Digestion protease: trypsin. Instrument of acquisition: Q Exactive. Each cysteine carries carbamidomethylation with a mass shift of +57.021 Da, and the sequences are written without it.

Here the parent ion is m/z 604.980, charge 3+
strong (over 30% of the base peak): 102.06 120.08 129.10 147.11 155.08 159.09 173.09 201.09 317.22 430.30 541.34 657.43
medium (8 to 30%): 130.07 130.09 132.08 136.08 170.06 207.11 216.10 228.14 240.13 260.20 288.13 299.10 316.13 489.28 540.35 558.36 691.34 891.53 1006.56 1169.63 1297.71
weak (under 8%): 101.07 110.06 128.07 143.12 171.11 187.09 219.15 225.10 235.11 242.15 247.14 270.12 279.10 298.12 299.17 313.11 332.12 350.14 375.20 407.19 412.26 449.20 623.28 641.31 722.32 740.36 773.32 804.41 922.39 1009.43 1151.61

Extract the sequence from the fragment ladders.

Precursor (3+) at m/z 604.980: neutral mass 1811.918 Da.

y ions: C-terminus first, starting mass water plus a proton (19.018):
y1 147.11: +128.09 = K
y2 260.20: +113.09 = L/I
y3 317.22: +57.02 = G
y4 430.30: +113.08 = L/I
y5 558.36: +128.06 = Q
y6 657.43: +99.07 = V
y8 891.53: +234.10 = possibly A + Y, or F + S, or H + P (order not shown)
y9 1006.56: +115.03 = D
y10 1169.63: +163.07 = Y
y11 1297.71: +128.08 = K
End of the y ladder to MH+: 515.22 = a gap (residues unknown)

Beginning at a proton (1.007), read the b ions from the N-terminus:
b2 201.09: +200.08 = possibly A + E (order not shown)
b 922.39: +721.30 = a gap (residues unknown)
b 1009.43: +87.04 = S

From b 201.09, y 1297.71 and the neutral mass: 315.13 = possibly E + W (order not shown)
From b 1009.43, y 657.43 and the neutral mass: 147.07 = F

These singly charged ions give only part of the sequence: {200.08}{315.13}KYDSFVQLGLK. Mass does not tell L from I, so L stands for either.

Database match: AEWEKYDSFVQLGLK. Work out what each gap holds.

200.08 = AE (calculated 200.080)
315.13 = WE (calculated 315.122)
The peptide's calculated mass is 1811.909 Da.

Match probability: 99%
Matched peaks: y1 = 147.11, y2 = 260.20, y3 = 317.22, y4 = 430.30, y5 = 558.36, y6 = 657.43, y8 = 891.53, y9 = 1006.56, y10 = 1169.63, y11 = 1297.71, b2 = 201.09, b7 = 922.39, b8 = 1009.43, y1-H2O = 129.10, y1-NH3 = 130.09, y5-NH3 = 541.34, y10-H2O = 1151.61, a2 = 173.09, int. LG-CO = 143.12, int. LG = 171.11, int. SF-CO = 207.11, int. FV-CO = 219.15, int. VQ = 228.14, int. SF = 235.11, int. QL = 242.15, int. FV = 247.14, int. YD = 279.10, int. EW-CO = 288.13, int. EW-H2O = 298.12, int. QLG = 299.17, int. EW = 316.13, int. DSF-H2O = 332.12, int. DSF = 350.14, int. FVQ = 375.20, int. KYD = 407.19, int. QLGL = 412.26, int. DSFV = 449.20, imm(Q) = 101.07, imm(E) = 102.06, imm(F) = 120.08, imm(Y) = 136.08, imm(W) = 159.09